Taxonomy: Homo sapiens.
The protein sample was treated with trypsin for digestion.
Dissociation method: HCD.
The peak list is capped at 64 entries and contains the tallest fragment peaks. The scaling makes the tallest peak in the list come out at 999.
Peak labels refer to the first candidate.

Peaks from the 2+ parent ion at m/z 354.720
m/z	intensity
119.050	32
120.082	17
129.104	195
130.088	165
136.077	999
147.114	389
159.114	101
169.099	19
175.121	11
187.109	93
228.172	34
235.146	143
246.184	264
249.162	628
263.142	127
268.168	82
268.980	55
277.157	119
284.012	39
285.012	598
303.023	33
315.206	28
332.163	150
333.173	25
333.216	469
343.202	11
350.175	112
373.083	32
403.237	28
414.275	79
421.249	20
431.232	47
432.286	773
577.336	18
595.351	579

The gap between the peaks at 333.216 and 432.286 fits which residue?
A residue mass of 99.068, that of valine (V), matches the observed gap of 99.070.

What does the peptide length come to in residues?
Residues: 6.

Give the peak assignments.
136.077 imm(Y), 432.286 y4, 249.162 a2, 595.351 y5, 333.216 y3, 147.114 y1, 246.184 y2, 129.104 y1-H2O, 130.088 y1-NH3, 332.163 YVS-H2O internal, 235.146 YV-CO internal, 263.142 YV internal, 277.157 b2, 350.175 YVS internal, 159.114 VS-CO internal, 187.109 VS internal, 414.275 y4-H2O, 228.172 y2-H2O, 315.206 y3-H2O, 169.099 VS-H2O internal, 577.336 y5-H2O

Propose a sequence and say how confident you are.
LYVSVK
Match confidence: 99%

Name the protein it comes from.
AT-rich interactive domain-containing protein 1A (ARID1A, O14497), residues 1054 to 1059.

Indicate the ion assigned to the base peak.
m/z 136.077 is imm(Y): the immonium ion of tyrosine.

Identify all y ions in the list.
y1, y2, y3, y4 and y5.

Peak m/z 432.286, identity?
What appears at m/z 432.286 is y4, namely the last 4 residues (VSVK), charge 1+.